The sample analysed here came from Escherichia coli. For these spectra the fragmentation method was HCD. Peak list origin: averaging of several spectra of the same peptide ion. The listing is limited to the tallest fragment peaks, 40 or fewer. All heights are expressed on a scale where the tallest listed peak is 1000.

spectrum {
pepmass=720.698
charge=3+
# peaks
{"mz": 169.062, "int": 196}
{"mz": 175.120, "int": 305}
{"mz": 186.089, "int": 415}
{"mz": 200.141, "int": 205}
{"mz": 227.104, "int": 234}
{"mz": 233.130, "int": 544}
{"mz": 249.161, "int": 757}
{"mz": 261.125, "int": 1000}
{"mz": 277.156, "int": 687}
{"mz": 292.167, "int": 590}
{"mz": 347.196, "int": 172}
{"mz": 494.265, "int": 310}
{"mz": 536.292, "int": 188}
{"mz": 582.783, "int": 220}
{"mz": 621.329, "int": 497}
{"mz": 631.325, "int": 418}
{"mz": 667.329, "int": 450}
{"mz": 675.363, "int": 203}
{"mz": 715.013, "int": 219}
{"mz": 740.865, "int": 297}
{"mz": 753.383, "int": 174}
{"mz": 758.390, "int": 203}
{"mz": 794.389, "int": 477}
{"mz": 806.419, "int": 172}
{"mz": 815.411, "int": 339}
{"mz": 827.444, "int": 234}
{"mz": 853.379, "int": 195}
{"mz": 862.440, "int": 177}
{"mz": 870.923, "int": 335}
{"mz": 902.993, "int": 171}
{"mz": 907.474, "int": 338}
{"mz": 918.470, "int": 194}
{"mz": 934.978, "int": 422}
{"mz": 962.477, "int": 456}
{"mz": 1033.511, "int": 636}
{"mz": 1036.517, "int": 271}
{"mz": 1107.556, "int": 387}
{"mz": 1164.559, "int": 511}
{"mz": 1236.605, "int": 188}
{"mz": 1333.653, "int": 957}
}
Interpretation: YKKPYFPEAELYHFAEK [very high]
Modified residues: none
Chemical formula: C106H146N22O27
Monoisotopic mass: 2159.0728 Da
Share of listed intensity explained: 63%
Cleavages seen: 12 of 16
Protein match: DNA adenine methylase (dam, P0AEE8)
Organism: Escherichia coli
Fragment assignments: {"y3+": 347.20, "y4+": 494.27, "y5+": 631.33, "y6+": 794.39, "y7+": 907.47, "y8+": 1036.52, "y9+": 1107.56, "y10+": 1236.61, "y11+": 1333.65, "y11++": 667.33, "y12++": 740.87, "y14++": 870.92, "y15++": 934.98, "b2+": 292.17, "b6+": 827.44, "internal-PE": 227.10, "internal-PY-CO": 233.13, "internal-LY-CO": 249.16, "internal-PY": 261.13, "internal-LY": 277.16, "internal-KPYF": 536.29}